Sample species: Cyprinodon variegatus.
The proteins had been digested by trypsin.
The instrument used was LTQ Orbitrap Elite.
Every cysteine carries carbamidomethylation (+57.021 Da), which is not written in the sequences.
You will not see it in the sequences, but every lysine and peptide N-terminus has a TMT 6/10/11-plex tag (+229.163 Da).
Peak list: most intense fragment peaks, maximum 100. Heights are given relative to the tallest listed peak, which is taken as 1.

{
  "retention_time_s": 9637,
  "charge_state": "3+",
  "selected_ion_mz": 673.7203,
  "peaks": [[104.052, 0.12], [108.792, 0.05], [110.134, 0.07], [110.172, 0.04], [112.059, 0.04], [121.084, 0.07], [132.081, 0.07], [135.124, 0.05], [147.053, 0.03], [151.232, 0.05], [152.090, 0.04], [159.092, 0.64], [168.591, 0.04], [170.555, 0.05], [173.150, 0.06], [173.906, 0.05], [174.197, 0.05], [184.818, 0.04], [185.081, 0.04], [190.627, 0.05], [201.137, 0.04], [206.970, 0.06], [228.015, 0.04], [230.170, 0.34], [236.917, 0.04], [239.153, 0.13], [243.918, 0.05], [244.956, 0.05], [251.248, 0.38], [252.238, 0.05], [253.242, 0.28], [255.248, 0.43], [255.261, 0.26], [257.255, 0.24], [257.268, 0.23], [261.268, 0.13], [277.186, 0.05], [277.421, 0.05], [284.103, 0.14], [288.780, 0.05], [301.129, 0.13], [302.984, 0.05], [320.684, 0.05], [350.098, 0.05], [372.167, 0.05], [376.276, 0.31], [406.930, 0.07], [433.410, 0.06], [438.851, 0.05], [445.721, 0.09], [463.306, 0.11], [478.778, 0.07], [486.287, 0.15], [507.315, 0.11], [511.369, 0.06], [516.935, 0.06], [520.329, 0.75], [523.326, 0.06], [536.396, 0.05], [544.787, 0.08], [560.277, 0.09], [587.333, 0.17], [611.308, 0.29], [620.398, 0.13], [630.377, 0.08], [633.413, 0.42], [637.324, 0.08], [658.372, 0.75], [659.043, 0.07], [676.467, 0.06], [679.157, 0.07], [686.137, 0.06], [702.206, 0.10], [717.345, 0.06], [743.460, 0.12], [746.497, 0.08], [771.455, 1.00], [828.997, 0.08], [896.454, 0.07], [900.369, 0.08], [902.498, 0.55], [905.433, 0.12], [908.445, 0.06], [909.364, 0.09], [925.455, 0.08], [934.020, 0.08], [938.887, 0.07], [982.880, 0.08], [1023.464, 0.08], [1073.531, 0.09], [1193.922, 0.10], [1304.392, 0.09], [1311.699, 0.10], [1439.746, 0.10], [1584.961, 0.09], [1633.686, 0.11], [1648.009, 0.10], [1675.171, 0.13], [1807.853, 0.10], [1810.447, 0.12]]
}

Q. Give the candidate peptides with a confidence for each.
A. QQTALMWNALLGSK
Confidence: 99%
Other contenders: none close

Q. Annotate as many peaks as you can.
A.
| m/z | ion |
|---|---|
| 771.455 | b5 |
| 658.372 | b4 |
| 520.329 | y3 |
| 159.092 | imm W |
| 902.498 | b6 |
| 633.413 | y4 |
| 230.170 | whole tag |
| 376.276 | y1 |
| 587.333 | b3 |
| 486.287 | b2 |
| 743.460 | a5 |
| 104.052 | imm M |
| 463.306 | y2 |
| 746.497 | y5 |
| 630.377 | a4 |
| 372.167 | internal WNA |

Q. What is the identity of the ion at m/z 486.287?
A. You are looking at b2 at m/z 486.287, which corresponds to the first 2 residues (QQ), charge 1+.

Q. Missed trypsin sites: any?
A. Missed cleavages: none.

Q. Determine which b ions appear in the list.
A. b2, b3, b4, b5 and b6.

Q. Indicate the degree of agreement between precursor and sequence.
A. The theoretical value, m/z 673.7202, yields a relative error of +0.1 ppm.